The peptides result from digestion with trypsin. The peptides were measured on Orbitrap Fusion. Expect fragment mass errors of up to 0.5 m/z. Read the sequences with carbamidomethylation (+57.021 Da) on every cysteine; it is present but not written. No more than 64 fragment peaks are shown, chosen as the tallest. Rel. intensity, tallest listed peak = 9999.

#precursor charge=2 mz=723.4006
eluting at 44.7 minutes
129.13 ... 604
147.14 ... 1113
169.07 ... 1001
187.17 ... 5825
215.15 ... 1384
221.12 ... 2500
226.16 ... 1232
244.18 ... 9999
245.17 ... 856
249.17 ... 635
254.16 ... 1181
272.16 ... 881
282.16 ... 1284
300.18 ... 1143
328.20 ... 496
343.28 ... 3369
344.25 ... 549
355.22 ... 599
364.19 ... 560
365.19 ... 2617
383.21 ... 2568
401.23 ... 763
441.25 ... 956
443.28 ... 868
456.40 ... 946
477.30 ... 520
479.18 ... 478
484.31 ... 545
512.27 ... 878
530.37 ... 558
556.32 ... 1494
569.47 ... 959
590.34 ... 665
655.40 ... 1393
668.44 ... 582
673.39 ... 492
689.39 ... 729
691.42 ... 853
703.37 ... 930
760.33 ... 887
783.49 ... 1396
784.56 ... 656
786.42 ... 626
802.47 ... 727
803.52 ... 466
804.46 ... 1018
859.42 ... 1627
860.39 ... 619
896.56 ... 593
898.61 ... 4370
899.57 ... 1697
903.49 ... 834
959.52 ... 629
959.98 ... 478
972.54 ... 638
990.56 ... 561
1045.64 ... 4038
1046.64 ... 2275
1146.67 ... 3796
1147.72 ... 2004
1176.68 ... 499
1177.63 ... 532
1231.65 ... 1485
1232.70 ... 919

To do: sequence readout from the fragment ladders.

From precursor m/z 723.4006 and charge 2+, the neutral mass comes to 1444.787 Da.

From a start of water plus a proton (19.018), the y ions read from the C-terminal end:
y1 147.14: +128.12 = K/Q
y2 244.18: +97.04 = P
y3 343.28: +99.10 = V
y4 456.40: +113.12 = L/I
y5 569.47: +113.07 = L/I
y6 668.44: +98.97 = V
y7 783.49: +115.05 = D
y8 898.61: +115.12 = D
y9 1045.64: +147.03 = F
y10 1146.67: +101.03 = T
From: last y ion; to: whole peptide (MH+); difference: 299.12 = tentatively L/I + W, order unknown

From a start of one proton (1.007), the b ions read from the N-terminal end:
b(n) 187.17: +186.16 = tentatively W, or A + D, or E + G, or S + V, order unknown
b(n) 300.18: +113.01 = L/I
b(n) 401.23: +101.05 = T
b(n) 990.56: +589.33 = a gap, not read here

Reading, N- to C-terminus: <186.16>LTFDDVLLVP(K/Q) (unresolved stretches are given as masses). L stands for leucine or isoleucine, which have the same mass.

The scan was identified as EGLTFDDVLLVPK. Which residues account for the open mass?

- EG: calculated 186.064, observed 186.16
The whole peptide comes to 1444.781 Da, against 1444.787 measured.

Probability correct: 0.99
Annotated peaks: 129.13 = y1-H2O, 147.14 = y1, 169.07 = b2-H2O, 187.17 = b2, 226.16 = y2-H2O, 244.18 = y2, 272.16 = a3, 282.16 = b3-H2O, 300.18 = b3, 343.28 = y3, 383.21 = b4-H2O, 401.23 = b4, 456.40 = y4, 530.37 = b5-H2O, 569.47 = y5, 668.44 = y6, 760.33 = b7-H2O, 783.49 = y7, 784.56 = y7 M+1, 859.42 = b8-H2O, 860.39 = b8-H2O M+1, 898.61 = y8, 899.57 = y8 M+1, 972.54 = b9-H2O, 990.56 = b9, 1045.64 = y9, 1046.64 = y9 M+1, 1146.67 = y10, 1147.72 = y10 M+1